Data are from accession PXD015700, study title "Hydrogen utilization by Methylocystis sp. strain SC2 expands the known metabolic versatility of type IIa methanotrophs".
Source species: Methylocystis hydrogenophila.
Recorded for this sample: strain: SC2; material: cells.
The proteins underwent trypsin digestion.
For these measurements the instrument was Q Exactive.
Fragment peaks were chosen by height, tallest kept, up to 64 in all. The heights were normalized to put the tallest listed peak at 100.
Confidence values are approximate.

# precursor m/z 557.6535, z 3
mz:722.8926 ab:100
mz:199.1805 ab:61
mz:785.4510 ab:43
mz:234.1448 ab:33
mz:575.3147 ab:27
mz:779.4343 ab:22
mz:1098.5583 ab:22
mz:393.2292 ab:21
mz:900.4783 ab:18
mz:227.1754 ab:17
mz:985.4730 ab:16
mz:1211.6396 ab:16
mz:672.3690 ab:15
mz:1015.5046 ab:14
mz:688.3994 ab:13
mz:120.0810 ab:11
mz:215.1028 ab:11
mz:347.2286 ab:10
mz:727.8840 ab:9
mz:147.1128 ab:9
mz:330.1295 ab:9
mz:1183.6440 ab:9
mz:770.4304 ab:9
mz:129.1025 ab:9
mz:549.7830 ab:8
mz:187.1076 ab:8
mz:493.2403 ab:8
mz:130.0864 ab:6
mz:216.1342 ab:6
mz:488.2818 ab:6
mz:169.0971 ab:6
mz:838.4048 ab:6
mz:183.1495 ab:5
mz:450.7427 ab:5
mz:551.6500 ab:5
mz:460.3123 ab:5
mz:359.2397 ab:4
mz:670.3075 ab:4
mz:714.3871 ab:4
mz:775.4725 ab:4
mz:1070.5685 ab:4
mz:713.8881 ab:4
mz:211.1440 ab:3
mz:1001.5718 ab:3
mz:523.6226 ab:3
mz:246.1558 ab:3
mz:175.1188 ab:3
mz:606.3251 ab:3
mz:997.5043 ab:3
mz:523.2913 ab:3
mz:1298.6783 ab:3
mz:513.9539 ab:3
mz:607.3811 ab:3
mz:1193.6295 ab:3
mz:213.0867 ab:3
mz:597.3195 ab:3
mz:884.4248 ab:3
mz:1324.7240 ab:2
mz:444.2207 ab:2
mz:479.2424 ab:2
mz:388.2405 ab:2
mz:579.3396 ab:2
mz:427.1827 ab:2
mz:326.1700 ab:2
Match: LLTGERPEPAFLISK 0.99
Formula: C77H127N19O22 | Calculated mass: 1669.9403 Da | Error: -1.0 ppm | Explained intensity: 56% | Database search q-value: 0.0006 | Order not fixed by the main ion series: G4-E5, P7-E8, P9-A10
Peak identities:
| m/z | ion |
|---|---|
| 120.0810 | imm. F |
| 129.1025 | y1-H2O |
| 130.0864 | y1-NH3 |
| 147.1128 | y1 |
| 169.0971 | int PA |
| 199.1805 | a2 |
| 216.1342 | y2-H2O |
| 227.1754 | b2 |
| 234.1448 | y2 |
| 347.2286 | y3 |
| 388.2405 | y7^2 |
| 444.2207 | int TGER |
| 460.3123 | y4 |
| 551.6500 | precursor-H2O^3 |
| 579.3396 | y10^2 |
| 597.3195 | b11-H2O^2 |
| 606.3251 | b11^2 |
| 607.3811 | y5 |
| 672.3690 | y12^2 |
| 713.8881 | y13-H2O^2 |
| 714.3871 | y13-NH3^2 |
| 722.8926 | y13^2 |
| 770.4304 | y14-H2O^2 |
| 775.4725 | y7 |
| 779.4343 | y14^2 |
| 1001.5718 | y9 |
| 1183.6440 | a11 |
| 1193.6295 | b11-H2O |
| 1211.6396 | b11 |
| 1324.7240 | b12 |